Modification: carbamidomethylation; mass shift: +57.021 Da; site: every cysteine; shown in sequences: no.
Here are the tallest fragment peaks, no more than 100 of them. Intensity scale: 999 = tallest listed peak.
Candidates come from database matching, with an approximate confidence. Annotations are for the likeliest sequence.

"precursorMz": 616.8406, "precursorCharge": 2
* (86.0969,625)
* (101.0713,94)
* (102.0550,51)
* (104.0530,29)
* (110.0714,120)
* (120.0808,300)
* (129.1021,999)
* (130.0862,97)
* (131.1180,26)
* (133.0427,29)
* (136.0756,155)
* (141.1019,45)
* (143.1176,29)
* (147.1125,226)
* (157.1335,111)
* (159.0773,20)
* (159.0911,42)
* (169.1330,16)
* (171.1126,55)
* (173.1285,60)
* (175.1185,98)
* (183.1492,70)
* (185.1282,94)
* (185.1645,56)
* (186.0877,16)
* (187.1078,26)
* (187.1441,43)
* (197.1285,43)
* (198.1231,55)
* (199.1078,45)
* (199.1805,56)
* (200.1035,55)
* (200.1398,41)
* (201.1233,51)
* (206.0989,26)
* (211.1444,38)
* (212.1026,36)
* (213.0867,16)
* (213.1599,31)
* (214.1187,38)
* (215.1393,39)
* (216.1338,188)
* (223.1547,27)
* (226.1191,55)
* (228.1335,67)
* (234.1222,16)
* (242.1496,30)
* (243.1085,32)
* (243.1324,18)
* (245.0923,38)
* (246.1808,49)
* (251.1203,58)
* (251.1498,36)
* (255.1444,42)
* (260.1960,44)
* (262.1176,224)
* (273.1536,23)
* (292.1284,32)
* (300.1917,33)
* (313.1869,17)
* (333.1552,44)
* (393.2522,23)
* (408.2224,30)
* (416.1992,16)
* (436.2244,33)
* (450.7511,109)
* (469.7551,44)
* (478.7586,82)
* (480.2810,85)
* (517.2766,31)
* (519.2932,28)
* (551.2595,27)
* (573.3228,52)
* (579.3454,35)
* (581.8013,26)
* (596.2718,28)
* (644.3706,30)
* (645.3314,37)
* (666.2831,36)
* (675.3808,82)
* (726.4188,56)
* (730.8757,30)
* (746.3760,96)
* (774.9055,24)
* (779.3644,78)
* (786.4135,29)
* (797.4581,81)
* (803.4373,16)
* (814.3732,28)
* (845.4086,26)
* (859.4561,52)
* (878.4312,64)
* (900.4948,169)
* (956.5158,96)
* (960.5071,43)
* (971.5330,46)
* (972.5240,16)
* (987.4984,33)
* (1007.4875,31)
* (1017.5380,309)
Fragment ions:
mz,ion
147.1125,y1 +K
246.1808,y2 +V
393.2522,y3 +F
480.2810,y4 +S
579.3454,y5 +V
726.4188,y6 +F
797.4581,y7 +A
960.5071,y8 +Y
1017.5380,y9 +G
573.3228,y10(2+) +K
216.1338,b2 +SK
273.1536,b3 +G
436.2244,b4 +Y
987.4984,b9
129.1021,y1-18
130.0862,y1-17
198.1231,b2-18
199.1078,b2-17
255.1444,b3-18
408.2224,a4
292.1284,int(GYA)
120.0808,Imm-F
136.0756,Imm-Y
Plausible peptides:
#1 SKGYAFVSFVK 90%
Mods: none; Theoretical neutral mass: 1231.6601 Da; Mass error: +5.3 ppm; Explained intensity: 41%; Backbone bonds with an ion: 10 of 10; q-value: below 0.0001; From protein: RRM domain-containing protein (A0A7M7T9T2); Position in protein: 138-148; Protein's organism: Nasonia vitripennis; Observed mass: 1231.667 Da

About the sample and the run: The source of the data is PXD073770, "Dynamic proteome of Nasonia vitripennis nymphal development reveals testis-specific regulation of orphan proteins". The sample comes from Nasonia vitripennis. Proteolysis: trypsin. Source instrument: Q Exactive HF.